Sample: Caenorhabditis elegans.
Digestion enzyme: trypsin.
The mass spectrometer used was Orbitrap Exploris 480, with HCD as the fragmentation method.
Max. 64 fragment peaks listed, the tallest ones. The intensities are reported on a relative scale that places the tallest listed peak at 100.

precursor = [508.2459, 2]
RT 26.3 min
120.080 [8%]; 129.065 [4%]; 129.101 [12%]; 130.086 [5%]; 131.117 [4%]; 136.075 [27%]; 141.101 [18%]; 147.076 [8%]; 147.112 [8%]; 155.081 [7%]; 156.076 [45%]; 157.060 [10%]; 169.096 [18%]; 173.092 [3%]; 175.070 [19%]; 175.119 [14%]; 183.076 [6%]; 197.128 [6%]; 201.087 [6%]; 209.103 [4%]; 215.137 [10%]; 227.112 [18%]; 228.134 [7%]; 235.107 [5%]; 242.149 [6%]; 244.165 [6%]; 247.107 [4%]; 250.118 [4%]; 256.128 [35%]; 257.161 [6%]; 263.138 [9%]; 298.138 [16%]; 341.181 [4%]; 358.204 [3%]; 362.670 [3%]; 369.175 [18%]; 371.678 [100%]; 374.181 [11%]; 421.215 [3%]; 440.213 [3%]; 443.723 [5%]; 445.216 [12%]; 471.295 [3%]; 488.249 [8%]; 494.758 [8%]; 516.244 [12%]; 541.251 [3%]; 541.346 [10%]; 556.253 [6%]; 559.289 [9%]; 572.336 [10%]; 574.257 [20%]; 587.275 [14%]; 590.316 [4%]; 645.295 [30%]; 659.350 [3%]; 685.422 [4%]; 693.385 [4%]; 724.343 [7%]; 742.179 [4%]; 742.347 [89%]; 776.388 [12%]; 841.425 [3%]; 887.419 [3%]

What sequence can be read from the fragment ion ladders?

Given a precursor m/z of 508.2459 and a charge of 2+, the neutral mass equals 1014.477 Da.

y-ion series, C-terminus onward, starting at 19.018 (water plus a proton):
y1 156.076: +137.058 = H
y2 227.112: +71.036 = A
y3 374.181: +147.069 = F
y4 445.216: +71.035 = A
y5 574.257: +129.041 = E
y6 645.295: +71.038 = A
y7 742.347: +97.052 = P
Delta mass, final y ion to intact peptide (MH+): 273.14 = an unresolved gap

These steps get as far as <273.14>PAEAFAH, leaving the gaps open.

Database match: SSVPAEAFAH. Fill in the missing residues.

273.14 = SSV (calculated 273.132)
Its calculated mass is 1014.477 Da, and the precursor gives 1014.477.

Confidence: very high, 99%
Peaks accounted for:
- 120.080: Imm-F
- 141.101: int. PA-CO
- 147.076: a2
- 156.076: y1
- 157.060: b2-H2O
- 169.096: int. PA
- 173.092: int. AE-CO
- 175.070: b2
- 183.076: int. AE-H2O
- 197.128: int. VP
- 201.087: int. AE
- 209.103: y2-H2O
- 227.112: y2
- 256.128: b3-H2O
- 298.138: int. PAE
- 362.670: y7-H2O^2
- 369.175: int. PAEA
- 371.678: y7^2
- 374.181: y3
- 421.215: y8^2
- 445.216: y4
- 516.244: int. PAEAF
- 556.253: y5-H2O
- 574.257: y5
- 587.275: int. PAEAFA
- 645.295: y6
- 724.343: y7-H2O
- 742.347: y7